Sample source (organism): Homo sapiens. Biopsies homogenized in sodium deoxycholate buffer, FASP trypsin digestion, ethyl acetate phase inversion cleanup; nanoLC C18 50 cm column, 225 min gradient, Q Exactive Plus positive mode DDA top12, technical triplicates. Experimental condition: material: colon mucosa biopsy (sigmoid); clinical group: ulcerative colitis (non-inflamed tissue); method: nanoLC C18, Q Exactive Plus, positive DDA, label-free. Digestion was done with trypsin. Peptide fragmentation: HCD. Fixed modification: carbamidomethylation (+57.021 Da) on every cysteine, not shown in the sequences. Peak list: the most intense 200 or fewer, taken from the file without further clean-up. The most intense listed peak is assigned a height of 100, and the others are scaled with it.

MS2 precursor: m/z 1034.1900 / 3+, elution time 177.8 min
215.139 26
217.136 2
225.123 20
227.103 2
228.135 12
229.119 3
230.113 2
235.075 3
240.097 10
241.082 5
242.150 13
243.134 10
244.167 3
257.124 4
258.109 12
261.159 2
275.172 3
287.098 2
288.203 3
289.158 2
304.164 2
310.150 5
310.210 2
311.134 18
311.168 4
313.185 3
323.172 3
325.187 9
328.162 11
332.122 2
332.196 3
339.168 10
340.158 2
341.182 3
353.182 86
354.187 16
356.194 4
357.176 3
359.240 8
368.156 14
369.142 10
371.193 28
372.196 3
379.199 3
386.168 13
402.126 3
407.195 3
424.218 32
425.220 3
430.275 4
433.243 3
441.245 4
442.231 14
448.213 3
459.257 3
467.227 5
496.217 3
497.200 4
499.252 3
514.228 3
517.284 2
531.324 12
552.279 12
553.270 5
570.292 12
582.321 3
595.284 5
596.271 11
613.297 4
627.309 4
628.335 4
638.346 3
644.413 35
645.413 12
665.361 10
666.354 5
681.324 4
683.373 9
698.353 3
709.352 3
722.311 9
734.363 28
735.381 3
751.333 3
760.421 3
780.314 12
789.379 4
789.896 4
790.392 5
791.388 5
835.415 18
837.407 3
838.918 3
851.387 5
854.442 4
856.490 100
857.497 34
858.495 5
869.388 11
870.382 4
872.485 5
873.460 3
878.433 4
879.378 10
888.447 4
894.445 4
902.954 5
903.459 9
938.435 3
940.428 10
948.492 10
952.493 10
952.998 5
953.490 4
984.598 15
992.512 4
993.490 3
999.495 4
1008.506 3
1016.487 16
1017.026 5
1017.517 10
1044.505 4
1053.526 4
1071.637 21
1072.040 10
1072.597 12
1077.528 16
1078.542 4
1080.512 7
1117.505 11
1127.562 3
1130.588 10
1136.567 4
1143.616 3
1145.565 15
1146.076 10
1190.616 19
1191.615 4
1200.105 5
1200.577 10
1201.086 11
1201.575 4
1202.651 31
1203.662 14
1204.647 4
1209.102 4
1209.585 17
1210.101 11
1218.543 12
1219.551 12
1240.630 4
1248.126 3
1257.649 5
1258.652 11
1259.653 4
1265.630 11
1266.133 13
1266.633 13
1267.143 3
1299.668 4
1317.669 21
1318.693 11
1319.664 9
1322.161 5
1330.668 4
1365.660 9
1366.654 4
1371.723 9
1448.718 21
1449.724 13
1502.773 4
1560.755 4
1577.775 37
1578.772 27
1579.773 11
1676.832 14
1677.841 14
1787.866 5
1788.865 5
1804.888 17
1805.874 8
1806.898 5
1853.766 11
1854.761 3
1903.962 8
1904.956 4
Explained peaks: y2+ = 288.203, y3+ = 359.240, y4+ = 430.275, y5+ = 531.324, y6+ = 644.413, y8+ = 856.490, y9+ = 984.598, y11+ = 1202.651, y12+ = 1317.669, y13+ = 1448.718, y14+ = 1577.775, y14++ = 789.379, y15+ = 1676.832, y15++ = 838.918, y16+ = 1804.888, y16++ = 902.954, y17+ = 1903.962, y17++ = 952.493, y21++ = 1209.102, y22++ = 1265.630, b2+ = 243.134, b3+ = 371.193, b4+ = 442.231, b5+ = 570.292, b6+ = 683.373, y12-H2O+ = 1299.668, y14-NH3+ = 1560.755, y16-NH3+ = 1787.866, y16-NH3++ = 894.445, y19-NH3++ = 1072.040, y20-NH3++ = 1136.567, y21-H2O++ = 1200.105, y21-NH3++ = 1200.577, b2-H2O+ = 225.123, b3-H2O+ = 353.182, b4-H2O+ = 424.218, b5-H2O+ = 552.279, b5-NH3+ = 553.270, b6-H2O+ = 665.361, b6-NH3+ = 666.354, a2+ = 215.139, int. QV = 228.135, int. VE = 229.119, int. QE-CO = 230.113, int. QE-H2O = 240.097, int. LQ = 242.150, int. QQ = 257.124, int. QE = 258.109, int. LQA = 313.185, int. QAQ = 328.162, int. QVE-H2O = 339.168, int. KPD = 341.182, int. QQV = 356.194, int. QVE = 357.176, int. QEQ-H2O = 368.156, int. QEQ = 386.168, int. LQAQ = 441.245, int. QLQE = 499.252, int. QEQQ = 514.228, b3-H2O+ isotope = 354.187, b3+ isotope = 372.196, b4-H2O+ isotope = 425.220, y6+ isotope = 645.413, y8+ isotope = 857.497, y8+ 2nd isotope = 858.495, y16++ isotope = 903.459, y17++ isotope = 952.998, y21-NH3++ isotope = 1201.086, y11+ isotope = 1203.662, y22++ isotope = 1266.133, y22++ 2nd isotope = 1266.633, y22++ 3rd isotope = 1267.143, y13+ isotope = 1449.724, y14+ isotope = 1578.772, y14+ 2nd isotope = 1579.773, y15+ isotope = 1677.841, y16-NH3+ isotope = 1788.865, y17+ isotope = 1904.956
Top candidate: ELQAQLQEQQVQVEMDMSKPDLTAALR picked at isotope +1 (prob. 0.85)
Modified residues: none
Molecular formula: C130H219N37O46S2
Calculated monoisotopic mass: 3098.5376 Da
Matched intensity: 60%
Taxon: Homo sapiens
Order not fixed by the main ion series: E1-L2, Q7-Q10, M17-S18, P20-D21, L26-R27